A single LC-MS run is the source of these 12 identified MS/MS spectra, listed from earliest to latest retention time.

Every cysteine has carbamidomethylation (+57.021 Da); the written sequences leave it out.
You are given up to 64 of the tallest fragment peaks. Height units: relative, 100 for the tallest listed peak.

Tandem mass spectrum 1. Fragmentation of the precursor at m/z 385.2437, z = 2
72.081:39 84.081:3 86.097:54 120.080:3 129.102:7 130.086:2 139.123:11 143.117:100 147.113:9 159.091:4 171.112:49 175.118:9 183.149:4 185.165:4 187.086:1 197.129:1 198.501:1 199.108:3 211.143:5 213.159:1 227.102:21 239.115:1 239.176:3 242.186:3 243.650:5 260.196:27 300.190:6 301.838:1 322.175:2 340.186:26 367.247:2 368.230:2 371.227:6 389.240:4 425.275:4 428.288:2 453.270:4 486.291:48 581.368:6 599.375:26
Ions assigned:
147.113,y1 +K
260.196,y2 +I
389.240,y3 +E
486.291,y4 +P
243.650,y4^2+
599.375,y5 +L
300.190,y5^2+
171.112,b2 +AV
129.102,y1-18
130.086,y1-17
242.186,y2-18
371.227,y3-18
581.368,y5-18
143.117,a2
183.149,internal LP-28
185.165,internal VL-28
199.108,internal PE-28
211.143,internal LP
213.159,internal VL
227.102,internal PE
322.175,internal LPE-18
340.186,internal LPE
453.270,internal LPEI
72.081,imm(V)
84.081,imm(K-17)
86.097,imm(L/I)
Top candidate: AVLPEIK (99%)
Backbone bonds with an ion: 5 of 6; Protein: Uncharacterized protein (SMACR_08277, A0A8S8ZP56); Position in protein: 1033-1039

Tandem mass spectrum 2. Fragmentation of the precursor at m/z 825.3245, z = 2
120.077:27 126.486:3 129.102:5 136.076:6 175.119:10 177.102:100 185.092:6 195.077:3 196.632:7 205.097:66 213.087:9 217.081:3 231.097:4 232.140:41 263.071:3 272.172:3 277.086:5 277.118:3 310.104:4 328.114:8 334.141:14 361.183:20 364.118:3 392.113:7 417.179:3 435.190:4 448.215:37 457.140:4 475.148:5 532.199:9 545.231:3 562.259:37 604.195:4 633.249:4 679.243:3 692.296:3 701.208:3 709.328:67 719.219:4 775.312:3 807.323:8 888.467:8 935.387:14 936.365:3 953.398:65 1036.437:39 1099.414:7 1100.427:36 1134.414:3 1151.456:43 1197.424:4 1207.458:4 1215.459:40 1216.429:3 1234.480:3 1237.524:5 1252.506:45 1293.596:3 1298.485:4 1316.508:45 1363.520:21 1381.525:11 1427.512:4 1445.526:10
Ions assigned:
175.119,y1 +R
232.140,y2 +G
361.183,y3 +E
448.215,y4 +S
562.259,y5 +N
709.328,y6 +F
953.398,y8 +ED
1100.427,y9 +M(ox)
1215.459,y10 +D
1316.508,y11 +T
205.097,b2 +GF
334.141,b3 +E
435.190,b4 +T
545.231,y5-17
692.296,y6-17
807.323,y7-17
935.387,y8-18
936.365,y8-17
1036.437,y9-64
1151.456,y10-64
1252.506,y11-64
417.179,b4-18
532.199,b5-18
633.249,b6-64
679.243,b6-18
177.102,a2
213.087,internal ET-18
217.081,internal TD
231.097,internal ET
263.071,internal DM(ox)
277.086,internal M(ox)E
277.118,internal FE
364.118,internal TDM(ox)
392.113,internal DM(ox)E
Top candidate: GFETDM(ox)EDFNSEGR (99%)
Backbone bonds with an ion: 11 of 13; Protein: Mitotic checkpoint protein BUB3 (SMACR_04766, A0A8S9A0V2); Position in protein: 321-334

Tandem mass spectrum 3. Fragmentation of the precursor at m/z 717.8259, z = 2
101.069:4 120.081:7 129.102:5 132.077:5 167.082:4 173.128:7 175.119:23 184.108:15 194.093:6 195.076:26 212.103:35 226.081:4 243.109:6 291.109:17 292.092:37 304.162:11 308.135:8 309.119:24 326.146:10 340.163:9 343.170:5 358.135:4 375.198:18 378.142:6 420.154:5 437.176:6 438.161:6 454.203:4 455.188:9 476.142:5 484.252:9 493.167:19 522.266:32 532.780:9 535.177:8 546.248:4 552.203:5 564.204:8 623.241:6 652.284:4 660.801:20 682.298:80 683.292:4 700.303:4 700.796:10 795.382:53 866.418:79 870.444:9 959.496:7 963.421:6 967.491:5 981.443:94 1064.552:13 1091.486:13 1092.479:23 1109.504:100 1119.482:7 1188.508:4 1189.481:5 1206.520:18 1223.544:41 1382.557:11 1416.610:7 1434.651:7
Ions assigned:
175.119,y1 +R
304.162,y2 +E
375.198,y3 +A
522.266,y4 +F
682.298,y5 +C
795.382,y6 +L
866.418,y7 +A
981.443,y8 +D
1109.504,y9 +Q
1223.544,y10 +N
660.801,y11^2+ +P
212.103,b2 +NP
326.146,b3 +N
454.203,b4 +Q
1091.486,y9-18
1092.479,y9-17
546.248,y9-18^2+
1206.520,y10-17
652.284,y11-17^2+
194.093,b2-18
195.076,b2-17
308.135,b3-18
309.119,b3-17
437.176,b4-17
552.203,b5-17
623.241,b6-17
184.108,a2
1434.651,p
243.109,internal NQ
340.163,internal PNQ
358.135,internal NQD
455.188,internal PNQD
101.069,imm(Q)
120.081,imm(F)
Top candidate: NPNQDALCFAER (99%)
Backbone bonds with an ion: 11 of 11; Protein: Carrier domain-containing protein (SMACR_07745, A0A8S8ZP87); Position in protein: 1106-1117

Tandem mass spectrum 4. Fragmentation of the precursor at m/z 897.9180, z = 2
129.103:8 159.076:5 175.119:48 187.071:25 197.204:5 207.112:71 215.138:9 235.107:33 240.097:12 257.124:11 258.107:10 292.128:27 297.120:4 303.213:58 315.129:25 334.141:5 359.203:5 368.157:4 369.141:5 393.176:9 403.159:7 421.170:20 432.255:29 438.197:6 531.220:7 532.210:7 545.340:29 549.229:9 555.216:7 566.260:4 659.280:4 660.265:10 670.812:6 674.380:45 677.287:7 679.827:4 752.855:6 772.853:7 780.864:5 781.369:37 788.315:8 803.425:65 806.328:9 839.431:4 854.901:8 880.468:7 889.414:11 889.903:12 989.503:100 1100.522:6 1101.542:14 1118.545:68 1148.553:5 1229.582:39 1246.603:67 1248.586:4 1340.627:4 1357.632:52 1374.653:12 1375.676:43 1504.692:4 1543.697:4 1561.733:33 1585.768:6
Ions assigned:
175.119,y1 +R
303.213,y2 +K
432.255,y3 +E
545.340,y4 +L
674.380,y5 +E
803.425,y6 +E
989.503,y7 +W
1118.545,y8 +E
1246.603,y9 +Q
1374.653,y10 +Q
780.864,y12^2+ +GE
235.107,b2 +SF
292.128,b3 +G
421.170,b4 +E
549.229,b5 +Q
677.287,b6 +Q
806.328,b7 +E
1229.582,y9-17
1357.632,y10-17
1543.697,y12-17
403.159,b4-18
531.220,b5-18
659.280,b6-18
660.265,b6-17
788.315,b7-18
207.112,a2
393.176,a4
159.076,internal GE-28
187.071,internal GE
240.097,internal EQ-18
257.124,internal QQ
258.107,internal EQ
297.120,internal GEQ-18
315.129,internal GEQ
334.141,internal FGE
Top candidate: SFGEQQEWEELEKR (99%)
Backbone bonds with an ion: 12 of 13; Protein: HAM1-like N-terminal domain-containing protein (SMACR_08338, A0A8S8ZQS4); Position in protein: 306-319

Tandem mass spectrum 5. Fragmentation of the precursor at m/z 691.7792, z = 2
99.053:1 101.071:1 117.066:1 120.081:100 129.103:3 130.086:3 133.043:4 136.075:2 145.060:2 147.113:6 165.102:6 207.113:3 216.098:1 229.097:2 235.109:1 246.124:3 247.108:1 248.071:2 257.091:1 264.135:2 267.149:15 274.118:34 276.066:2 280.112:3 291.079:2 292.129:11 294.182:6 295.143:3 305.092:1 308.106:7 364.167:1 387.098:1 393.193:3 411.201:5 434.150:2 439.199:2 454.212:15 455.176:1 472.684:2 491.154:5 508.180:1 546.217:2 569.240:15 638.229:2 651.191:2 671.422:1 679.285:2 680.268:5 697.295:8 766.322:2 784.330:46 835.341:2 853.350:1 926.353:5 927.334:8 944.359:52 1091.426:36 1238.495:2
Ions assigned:
147.113,y1 +K
294.182,y2 +F
454.212,y3 +C
569.240,y4 +D
697.295,y5 +Q
784.330,y6 +S
944.359,y7 +C
472.684,y7^2+
1091.426,y8 +F
546.217,y8^2+
1238.495,y9 +F
145.060,b2 +GS
292.129,b3 +F
439.199,b4 +F
129.103,y1-18
130.086,y1-17
679.285,y5-18
680.268,y5-17
766.322,y6-18
926.353,y7-18
927.334,y7-17
274.118,b3-18
117.066,a2
264.135,a3
411.201,a4
207.113,internal SF-28
216.098,internal SQ
235.109,internal SF
248.071,internal CS
267.149,internal FF-28
276.066,internal DC
280.112,internal FC-28
295.143,internal FF
308.106,internal FC
455.176,internal FFC
491.154,internal CSQD
101.071,imm(Q)
120.081,imm(F)
133.043,imm(C(cam))
Top candidate: GSFFCSQDCFK (99%)
Backbone bonds with an ion: 9 of 10; Protein: Methionine aminopeptidase (SMACR_05865, A0A8S8ZI59); Position in protein: 35-45

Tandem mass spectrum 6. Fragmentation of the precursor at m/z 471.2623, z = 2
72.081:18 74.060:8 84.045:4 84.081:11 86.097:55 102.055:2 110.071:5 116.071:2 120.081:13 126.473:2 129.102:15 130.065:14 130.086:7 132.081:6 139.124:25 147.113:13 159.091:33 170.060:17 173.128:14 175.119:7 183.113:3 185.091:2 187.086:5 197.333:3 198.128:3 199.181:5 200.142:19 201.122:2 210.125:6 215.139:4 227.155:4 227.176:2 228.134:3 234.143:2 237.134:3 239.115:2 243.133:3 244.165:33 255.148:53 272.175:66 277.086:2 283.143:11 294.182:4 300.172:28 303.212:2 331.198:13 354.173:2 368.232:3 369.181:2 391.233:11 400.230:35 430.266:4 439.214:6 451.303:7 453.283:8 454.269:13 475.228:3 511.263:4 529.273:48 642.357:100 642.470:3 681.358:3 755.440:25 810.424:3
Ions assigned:
175.119,y1 +R
272.175,y2 +P
400.230,y4 +GA
529.273,y5 +E
642.357,y6 +I
755.440,y7 +L
300.172,b2 +WL
255.148,y2-17
511.263,y5-18
199.181,internal LI-28
215.139,internal IE-28
227.176,internal LI
243.133,internal IE
84.045,imm(E-18)
86.097,imm(L/I)
102.055,imm(E)
159.091,imm(W)
Top candidate: WLIEGAPR (99%)
Backbone bonds with an ion: 6 of 7; Protein: Glycogen [starch] synthase (SMACR_06646, A0A8S8ZZL8); Position in protein: 93-100

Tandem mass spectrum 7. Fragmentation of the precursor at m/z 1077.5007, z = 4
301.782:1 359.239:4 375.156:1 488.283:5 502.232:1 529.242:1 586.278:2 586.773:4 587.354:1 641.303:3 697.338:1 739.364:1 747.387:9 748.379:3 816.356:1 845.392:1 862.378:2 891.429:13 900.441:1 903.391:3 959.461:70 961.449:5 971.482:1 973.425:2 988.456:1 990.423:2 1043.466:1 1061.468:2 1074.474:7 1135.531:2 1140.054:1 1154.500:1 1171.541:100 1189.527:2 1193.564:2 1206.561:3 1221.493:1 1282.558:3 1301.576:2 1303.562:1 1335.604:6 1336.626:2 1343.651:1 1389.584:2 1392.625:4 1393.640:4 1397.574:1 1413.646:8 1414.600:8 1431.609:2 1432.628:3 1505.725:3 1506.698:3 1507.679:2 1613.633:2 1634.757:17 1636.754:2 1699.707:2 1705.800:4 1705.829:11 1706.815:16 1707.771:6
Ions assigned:
359.239,y3 +AIR
488.283,y4 +E
587.354,y5 +V
747.387,y6 +C
959.461,y8 +PD
1074.474,y9 +D
1171.541,y10 +P
586.278,y10^2+
1413.646,y12 +NQ
1301.576,y25^2+
891.429,b7
1135.531,b9 +PF
1505.725,b13
1634.757,b14 +E
1705.829,b15 +A
845.392,y7-17
529.242,y9-17^2+
1154.500,y10-17
1282.558,y11-17
641.303,y11-18^2+
1392.625,y27-18^2+
502.232,internal PFAEG
Top candidate: YSNEQLRPFAEGIEAPLGSSSSTGESAQNQPDPDCVEAIR (90%)
Backbone bonds with an ion: 13 of 39; Protein: Uncharacterized protein (SMACR_02808, A0A8S8ZZA8); Position in protein: 43-82

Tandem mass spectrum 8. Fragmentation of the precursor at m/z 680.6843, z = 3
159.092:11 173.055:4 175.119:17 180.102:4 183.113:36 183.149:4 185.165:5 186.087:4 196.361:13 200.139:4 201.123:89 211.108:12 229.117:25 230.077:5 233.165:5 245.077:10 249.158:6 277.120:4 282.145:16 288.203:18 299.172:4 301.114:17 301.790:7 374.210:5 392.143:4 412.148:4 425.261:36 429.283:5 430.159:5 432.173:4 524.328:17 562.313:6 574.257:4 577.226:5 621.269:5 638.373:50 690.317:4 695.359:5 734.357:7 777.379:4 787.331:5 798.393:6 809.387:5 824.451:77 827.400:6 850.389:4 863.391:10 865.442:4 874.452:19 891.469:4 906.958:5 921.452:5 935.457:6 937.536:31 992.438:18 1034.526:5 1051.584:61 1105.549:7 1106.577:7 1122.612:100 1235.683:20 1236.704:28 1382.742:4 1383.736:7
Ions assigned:
175.119,y1 +R
288.203,y2 +L
425.261,y3 +H
524.328,y4 +V
638.373,y5 +N
824.451,y6 +W
937.536,y7 +L
1051.584,y8 +N
1122.612,y9 +A
1235.683,y10 +I
1382.742,y11 +F
229.117,b2 +EV
211.108,b2-18
282.145,b3-18
787.331,b8-18
201.123,a2
173.055,internal GD
186.087,internal AN
230.077,internal GGD
245.077,internal DE
277.120,internal EF
299.172,internal IAN
301.114,internal AGGD
392.143,internal DEF
159.092,imm(W)
1383.736,y11 13C
Top candidate: EVAGGDEFIANLWNVHLR (99%)
Backbone bonds with an ion: 12 of 17; Protein: Glutathione synthetase (SMACR_05364, A0A8S8ZJJ5); Position in protein: 99-116

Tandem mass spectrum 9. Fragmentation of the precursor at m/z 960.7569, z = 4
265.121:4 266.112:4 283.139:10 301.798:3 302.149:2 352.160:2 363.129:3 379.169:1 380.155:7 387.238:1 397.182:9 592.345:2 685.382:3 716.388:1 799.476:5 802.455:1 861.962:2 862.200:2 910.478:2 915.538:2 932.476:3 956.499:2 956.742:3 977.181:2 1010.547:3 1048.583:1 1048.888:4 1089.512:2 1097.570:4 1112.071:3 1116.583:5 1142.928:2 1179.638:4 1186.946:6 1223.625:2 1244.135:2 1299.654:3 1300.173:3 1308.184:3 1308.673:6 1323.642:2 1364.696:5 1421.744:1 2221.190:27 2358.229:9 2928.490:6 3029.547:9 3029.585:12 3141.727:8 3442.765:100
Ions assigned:
799.476,y9
592.345,y12^2+ +RLD
685.382,y14^2+ +AD
2221.190,y22
2358.229,y23 +H
1179.638,y23^2+
1244.135,y24^2+ +E
1308.184,y25^2+ +Q
1364.696,y26^2+ +I
3029.585,y29 +TSL
1010.547,y29^3+
283.139,b3 +NPA
397.182,b4 +N
1299.654,y25-17^2+
266.112,b3-17
379.169,b4-18
380.155,b4-17
956.499,p-17^4+
302.149,internal PGF
956.742,p-17^4+ 13C
Top candidate: NPANPGFITSLIQEHPELAVVQDADRLDAVGAVGLGR (90%)
Backbone bonds with an ion: 11 of 36; Protein: HD/PDEase domain-containing protein (SMACR_04029, A0A8S8ZQF1); Position in protein: 115-151

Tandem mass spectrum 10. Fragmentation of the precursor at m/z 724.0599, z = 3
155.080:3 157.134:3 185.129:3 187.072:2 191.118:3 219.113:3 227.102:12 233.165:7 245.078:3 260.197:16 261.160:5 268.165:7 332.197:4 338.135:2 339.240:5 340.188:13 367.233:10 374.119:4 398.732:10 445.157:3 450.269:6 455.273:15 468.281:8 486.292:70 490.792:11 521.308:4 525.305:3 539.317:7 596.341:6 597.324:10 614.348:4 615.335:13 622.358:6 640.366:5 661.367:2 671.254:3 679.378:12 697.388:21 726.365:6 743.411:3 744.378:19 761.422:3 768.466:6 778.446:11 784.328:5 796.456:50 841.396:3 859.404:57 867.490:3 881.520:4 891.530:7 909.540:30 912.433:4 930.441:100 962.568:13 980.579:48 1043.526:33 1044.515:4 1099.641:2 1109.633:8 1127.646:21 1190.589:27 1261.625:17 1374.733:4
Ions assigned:
260.197,y2 +LK
486.292,y4 +PE
615.335,y5 +E
744.378,y6 +E
859.404,y7 +D
930.441,y8 +A
1043.526,y9 +L
1190.589,y10 +F
1261.625,y11 +A
155.080,b2 +PG
268.165,b3 +L
367.233,b4 +V
468.281,b5 +T
539.317,b6 +A
640.366,b7 +T
697.388,b8 +G
796.456,b9 +V
909.540,b10 +L
980.579,b11 +A
1127.646,b12 +F
597.324,y5-18
726.365,y6-18
841.396,y7-18
912.433,y8-18
450.269,b5-18
521.308,b6-18
622.358,b7-18
679.378,b8-18
778.446,b9-18
891.530,b10-18
962.568,b11-18
1109.633,b12-18
339.240,a4
768.466,a9
157.134,internal LA-28
185.129,internal LA
187.072,internal AD
191.118,internal AF-28
219.113,internal AF
227.102,internal EP
233.165,internal FL-28
245.078,internal DE
261.160,internal FL
332.197,internal LAF
340.188,internal PEL
374.119,internal DEE
445.157,internal ADEE
Top candidate: PGLVTATGVLAFLADEEPELK (99%)
Backbone bonds with an ion: 17 of 20; Protein: 26S proteasome regulatory subunit RPN2 (SMACR_08623, A0A8S8ZDR2); Position in protein: 2-22

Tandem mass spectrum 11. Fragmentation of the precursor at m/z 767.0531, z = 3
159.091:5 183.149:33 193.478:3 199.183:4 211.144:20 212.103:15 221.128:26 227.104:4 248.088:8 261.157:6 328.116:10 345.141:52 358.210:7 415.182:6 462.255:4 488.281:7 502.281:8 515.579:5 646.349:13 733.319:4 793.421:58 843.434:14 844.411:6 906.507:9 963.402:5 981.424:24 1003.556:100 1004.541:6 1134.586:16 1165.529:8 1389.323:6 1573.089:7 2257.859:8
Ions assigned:
261.157,y2 +NK
488.281,y4 +NL
646.349,y6 +SA
793.421,y7 +F
906.507,y8 +L
1003.556,y9 +P
502.281,y9^2+
1134.586,y10 +M
981.424,b9
963.402,b9-18
221.128,a2
183.149,internal PL-28
211.144,internal PL
358.210,internal PLF
415.182,internal AIDD
Top candidate: TFFGNAIDDLAMPLFSANLNK (90%)
Backbone bonds with an ion: 8 of 20; Protein: Peptidase A1 domain-containing protein (SMACR_04949, A0A8S9A7X9); Position in protein: 256-276

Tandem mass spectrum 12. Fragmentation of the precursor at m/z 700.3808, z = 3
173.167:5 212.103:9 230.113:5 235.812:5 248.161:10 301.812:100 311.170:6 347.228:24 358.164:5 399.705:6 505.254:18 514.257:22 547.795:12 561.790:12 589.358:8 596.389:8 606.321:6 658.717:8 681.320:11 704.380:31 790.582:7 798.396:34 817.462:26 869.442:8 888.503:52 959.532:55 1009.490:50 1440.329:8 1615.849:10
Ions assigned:
248.161,y2 +TK
347.228,y3 +V
589.358,y5 +EI
704.380,y6 +D
817.462,y7 +L
888.503,y8 +A
959.532,y9 +A
798.396,b9
869.442,b10 +A
681.320,b8-18
1009.490,b12-18
212.103,internal PGG
230.113,internal AGT
Top candidate: TPGGGLDTVAGTLAALDEIVTK (90%)
Backbone bonds with an ion: 9 of 21; Protein: protein disulfide-isomerase (SMACR_02589, A0A8S8ZYZ5); Position in protein: 200-221

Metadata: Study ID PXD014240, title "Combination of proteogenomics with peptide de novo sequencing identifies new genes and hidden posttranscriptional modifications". The material is from Sordaria macrospora. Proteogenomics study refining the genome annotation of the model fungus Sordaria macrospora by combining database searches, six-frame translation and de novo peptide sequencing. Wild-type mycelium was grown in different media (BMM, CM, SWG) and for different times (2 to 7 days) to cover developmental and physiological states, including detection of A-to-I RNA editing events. Conditions of this sample: strain: R19027 (wild type); genotype: wild type; genome: PRJNA391581; material: mycelium; time: 7 days; medium: BMM liquid medium; method: trypsin digestion, pH 8. Proteins were cut into peptides with trypsin.